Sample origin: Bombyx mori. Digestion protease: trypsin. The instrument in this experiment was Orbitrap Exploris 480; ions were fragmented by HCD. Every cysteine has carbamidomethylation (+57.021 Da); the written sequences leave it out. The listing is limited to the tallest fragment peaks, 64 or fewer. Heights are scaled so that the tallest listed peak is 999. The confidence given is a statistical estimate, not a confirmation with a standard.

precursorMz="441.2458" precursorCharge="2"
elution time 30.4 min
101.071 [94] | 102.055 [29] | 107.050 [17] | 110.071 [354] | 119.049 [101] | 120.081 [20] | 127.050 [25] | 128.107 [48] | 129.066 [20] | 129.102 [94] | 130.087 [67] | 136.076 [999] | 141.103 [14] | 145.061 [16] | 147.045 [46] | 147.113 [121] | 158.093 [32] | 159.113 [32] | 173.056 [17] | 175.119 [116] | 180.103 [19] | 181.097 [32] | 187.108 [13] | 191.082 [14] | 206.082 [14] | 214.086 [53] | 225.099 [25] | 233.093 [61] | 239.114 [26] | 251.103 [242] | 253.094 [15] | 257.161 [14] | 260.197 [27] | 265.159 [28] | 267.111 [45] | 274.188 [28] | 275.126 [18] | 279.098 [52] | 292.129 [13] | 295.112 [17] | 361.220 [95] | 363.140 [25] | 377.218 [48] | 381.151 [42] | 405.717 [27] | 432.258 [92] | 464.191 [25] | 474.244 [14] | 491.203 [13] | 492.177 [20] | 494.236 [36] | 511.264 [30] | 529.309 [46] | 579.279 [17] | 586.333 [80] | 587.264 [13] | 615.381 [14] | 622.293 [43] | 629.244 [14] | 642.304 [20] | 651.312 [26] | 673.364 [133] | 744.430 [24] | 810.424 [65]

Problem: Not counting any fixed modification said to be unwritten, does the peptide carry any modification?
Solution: Negative.

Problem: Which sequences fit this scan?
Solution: HENLQLK (0.99)

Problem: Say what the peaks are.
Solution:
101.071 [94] imm Q | 102.055 [29] imm E | 107.050 [17] unknown | 110.071 [354] imm H | 119.049 [101] unknown | 120.081 [20] unknown | 127.050 [25] unknown | 128.107 [48] unknown | 129.066 [20] unknown | 129.102 [94] y1-H2O | 130.087 [67] y1-NH3 | 136.076 [999] unknown | 141.103 [14] unknown | 145.061 [16] unknown | 147.045 [46] unknown | 147.113 [121] y1 | 158.093 [32] unknown | 159.113 [32] unknown | 173.056 [17] unknown | 175.119 [116] unknown | 180.103 [19] unknown | 181.097 [32] unknown | 187.108 [13] unknown | 191.082 [14] unknown | 206.082 [14] unknown | 214.086 [53] unknown | 225.099 [25] unknown | 233.093 [61] unknown | 239.114 [26] a2 | 251.103 [242] unknown | 253.094 [15] unknown | 257.161 [14] unknown | 260.197 [27] y2 | 265.159 [28] unknown | 267.111 [45] b2 | 274.188 [28] unknown | 275.126 [18] unknown | 279.098 [52] unknown | 292.129 [13] unknown | 295.112 [17] unknown | 361.220 [95] unknown | 363.140 [25] b3-H2O | 377.218 [48] unknown | 381.151 [42] b3 | 405.717 [27] unknown | 432.258 [92] unknown | 464.191 [25] unknown | 474.244 [14] unknown | 491.203 [13] unknown | 492.177 [20] unknown | 494.236 [36] b4 | 511.264 [30] unknown | 529.309 [46] unknown | 579.279 [17] unknown | 586.333 [80] unknown | 587.264 [13] unknown | 615.381 [14] y5 | 622.293 [43] b5 | 629.244 [14] unknown | 642.304 [20] unknown | 651.312 [26] unknown | 673.364 [133] unknown | 744.430 [24] y6 | 810.424 [65] unknown
Looks chimeric with: YDYQQDHHSGPASVR/4 at m/z 440.70, with y1 at 175.119 | y2 at 274.188 | b2 at 279.098 | y3 at 361.220 | y4 at 432.258 | y5 at 529.309 | y6 at 586.333 | y7 at 673.364 | y8 at 810.424